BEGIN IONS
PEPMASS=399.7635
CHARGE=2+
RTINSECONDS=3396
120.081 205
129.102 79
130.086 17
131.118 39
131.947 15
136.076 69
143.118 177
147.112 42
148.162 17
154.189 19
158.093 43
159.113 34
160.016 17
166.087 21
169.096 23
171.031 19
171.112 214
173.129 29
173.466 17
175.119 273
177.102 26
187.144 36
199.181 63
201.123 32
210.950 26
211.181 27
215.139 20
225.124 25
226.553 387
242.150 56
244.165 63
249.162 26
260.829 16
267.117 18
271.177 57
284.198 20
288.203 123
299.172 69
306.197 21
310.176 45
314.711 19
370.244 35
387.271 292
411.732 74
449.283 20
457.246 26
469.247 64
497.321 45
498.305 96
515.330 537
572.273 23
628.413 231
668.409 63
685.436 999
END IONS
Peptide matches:
- LGLQVLR 99%
Molecular formula: C36H67N11O9; Precursor error: +0.2 ppm; Explained intensity: 67%; Backbone bonds with an ion: 6 of 6; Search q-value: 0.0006; Protein's organism: Fervidobacterium changbaicum
Annotated peaks: 685.436 (y6), 515.330 (y4), 387.271 (y3), 175.119 (y1), 628.413 (y5), 171.112 (b2), 143.118 (a2), 288.203 (y2), 498.305 (y4-NH3), 299.172 (int. GLQ), 668.409 (y6-NH3), 271.177 (y2-NH3), 242.150 (int. LQ), 497.321 (y4-H2O), 158.093 (y1-NH3), 370.244 (y3-NH3), 306.197 (y5-NH3++), 284.198 (b3), 314.711 (y5++)

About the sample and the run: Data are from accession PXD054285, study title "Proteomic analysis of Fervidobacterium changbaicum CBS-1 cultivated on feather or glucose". The biological material was derived from Fervidobacterium changbaicum. The sample: strain: CBS-1; genome: CP026721. Digestion protease: trypsin. Spectra from Orbitrap Exploris 480.